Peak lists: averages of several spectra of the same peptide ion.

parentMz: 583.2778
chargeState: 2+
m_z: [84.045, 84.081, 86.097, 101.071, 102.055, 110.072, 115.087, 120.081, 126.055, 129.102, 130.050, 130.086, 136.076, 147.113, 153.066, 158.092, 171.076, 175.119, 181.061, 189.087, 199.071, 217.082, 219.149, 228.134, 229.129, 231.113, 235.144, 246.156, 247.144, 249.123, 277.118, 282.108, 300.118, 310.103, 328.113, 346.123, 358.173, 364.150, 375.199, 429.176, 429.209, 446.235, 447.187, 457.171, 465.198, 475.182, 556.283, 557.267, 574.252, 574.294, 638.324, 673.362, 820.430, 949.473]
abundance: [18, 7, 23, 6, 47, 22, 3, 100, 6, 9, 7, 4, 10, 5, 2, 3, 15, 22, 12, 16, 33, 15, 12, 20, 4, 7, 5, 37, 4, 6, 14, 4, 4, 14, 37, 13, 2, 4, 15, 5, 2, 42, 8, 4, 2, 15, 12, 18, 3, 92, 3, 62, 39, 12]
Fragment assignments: 175.119 = y(1)+ +R | 246.156 = y(2)+ +A | 375.199 = y(3)+ +E | 446.235 = y(4)+ +A | 574.294 = y(5)+ +Q | 673.362 = y(6)+ +V | 820.430 = y(7)+ +F | 949.473 = y(8)+ +E | 217.082 = b(2)+ +ES | 346.123 = b(3)+ +E | 158.092 = y(1)-NH3+ | 229.129 = y(2)-NH3+ | 358.173 = y(3)-NH3+ | 429.209 = y(4)-NH3+ | 556.283 = y(5)-H2O+ | 557.267 = y(5)-NH3+ | 199.071 = b(2)-H2O+ | 328.113 = b(3)-H2O+ | 475.182 = b(4)-H2O+ | 102.055 = a(1)+ | 189.087 = a(2)+ | 219.149 = int. FV-CO | 228.134 = int. VQ | 247.144 = int. FV | 249.123 = int. EF-CO | 277.118 = int. EF | 364.150 = int. SEF | 84.045 = imm(E-H2O) | 101.071 = imm(Q) | 120.081 = imm(F)
Proposed peptides:
  ESEFVQAEAR, probability 99%
Elemental formula: C49H76N14O19
Monoisotopic mass: 1164.5411 Da
Share of listed intensity explained: 80%

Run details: Organism of origin: Escherichia coli. Fragmentation was carried out by HCD.